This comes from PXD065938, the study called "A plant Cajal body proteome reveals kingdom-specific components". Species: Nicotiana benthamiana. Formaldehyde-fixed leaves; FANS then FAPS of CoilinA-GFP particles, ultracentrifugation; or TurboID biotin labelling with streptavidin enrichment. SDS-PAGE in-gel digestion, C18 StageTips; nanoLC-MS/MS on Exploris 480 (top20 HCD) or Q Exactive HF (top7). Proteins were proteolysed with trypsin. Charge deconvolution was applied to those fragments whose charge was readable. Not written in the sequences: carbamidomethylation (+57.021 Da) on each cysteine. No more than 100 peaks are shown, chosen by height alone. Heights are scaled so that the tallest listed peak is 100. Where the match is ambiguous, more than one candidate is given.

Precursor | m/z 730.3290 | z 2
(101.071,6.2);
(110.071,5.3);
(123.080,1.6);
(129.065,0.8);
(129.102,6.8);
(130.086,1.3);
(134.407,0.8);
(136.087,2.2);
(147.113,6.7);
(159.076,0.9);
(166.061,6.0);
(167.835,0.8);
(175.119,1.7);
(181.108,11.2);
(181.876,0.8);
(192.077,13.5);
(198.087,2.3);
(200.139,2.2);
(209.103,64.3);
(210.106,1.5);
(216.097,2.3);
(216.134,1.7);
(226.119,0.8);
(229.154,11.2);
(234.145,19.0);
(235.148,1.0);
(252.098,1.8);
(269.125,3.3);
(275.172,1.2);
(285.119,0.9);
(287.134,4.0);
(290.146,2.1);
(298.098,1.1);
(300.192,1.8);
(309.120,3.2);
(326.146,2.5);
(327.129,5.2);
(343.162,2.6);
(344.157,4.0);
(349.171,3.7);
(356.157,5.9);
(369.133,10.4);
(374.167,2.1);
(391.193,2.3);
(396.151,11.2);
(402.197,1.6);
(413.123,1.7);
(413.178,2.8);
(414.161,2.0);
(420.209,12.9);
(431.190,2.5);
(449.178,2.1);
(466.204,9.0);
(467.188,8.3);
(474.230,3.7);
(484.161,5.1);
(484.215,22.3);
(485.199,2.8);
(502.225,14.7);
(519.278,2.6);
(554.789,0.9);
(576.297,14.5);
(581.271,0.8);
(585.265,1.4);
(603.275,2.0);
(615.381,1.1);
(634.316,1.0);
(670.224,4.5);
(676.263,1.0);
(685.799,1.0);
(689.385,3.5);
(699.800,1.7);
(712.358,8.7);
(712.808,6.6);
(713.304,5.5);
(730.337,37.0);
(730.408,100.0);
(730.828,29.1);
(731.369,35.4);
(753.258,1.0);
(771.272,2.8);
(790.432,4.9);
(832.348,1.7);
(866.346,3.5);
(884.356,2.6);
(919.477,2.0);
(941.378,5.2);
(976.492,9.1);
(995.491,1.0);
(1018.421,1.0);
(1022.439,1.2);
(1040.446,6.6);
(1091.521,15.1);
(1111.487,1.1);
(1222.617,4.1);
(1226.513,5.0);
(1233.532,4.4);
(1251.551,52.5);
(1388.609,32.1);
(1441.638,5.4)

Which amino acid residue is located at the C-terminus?
That is lysine (K).

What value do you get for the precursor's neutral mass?
The expression (m/z − 1.00728) × 2 evaluates to 1458.643 Da.

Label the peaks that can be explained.
110.07 (Imm-H), 129.10 (y1-H2O), 130.09 (y1-NH3), 147.11 (y1), 181.11 (a2), 209.10 (b2), 210.11 (b2 13C), 216.13 (y2-H2O), 234.15 (y2), 235.15 (y2 13C), 298.10 (int HC), 343.16 (int GVAD), 349.17 (y3), 369.13 (b3), 402.20 (y4-H2O), 413.12 (int HCD), 420.21 (y4), 484.16 (b4), 519.28 (y5), 576.30 (y6), 670.22 (b6), 685.80 (y13-H2O^2), 689.39 (y7), 753.26 (b7-H2O), 771.27 (b7), 790.43 (y8), 866.35 (b8-H2O), 884.36 (b8), 919.48 (y9), 941.38 (b9), 976.49 (y10), 1022.44 (b10-H2O), 1040.45 (b10), 1091.52 (y11), 1111.49 (b11), 1226.51 (b12), 1233.53 (y12-H2O), 1251.55 (y12), 1388.61 (y13)

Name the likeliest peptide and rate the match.
AHCDGETLGVADSK (0.99)

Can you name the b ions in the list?
b2, b3, b4, b6, b7, b8, b9, b10, b11 and b12.

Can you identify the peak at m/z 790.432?
You are looking at y8 at m/z 790.432, which corresponds to the last 8 residues (TLGVADSK), charge 1+.

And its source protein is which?
Probable nucleolar protein 5-2 (LOC104220418, A0A1U7VTB3, Nicotiana sylvestris), residues 78 to 91 (other genes whose proteins hold it: 2).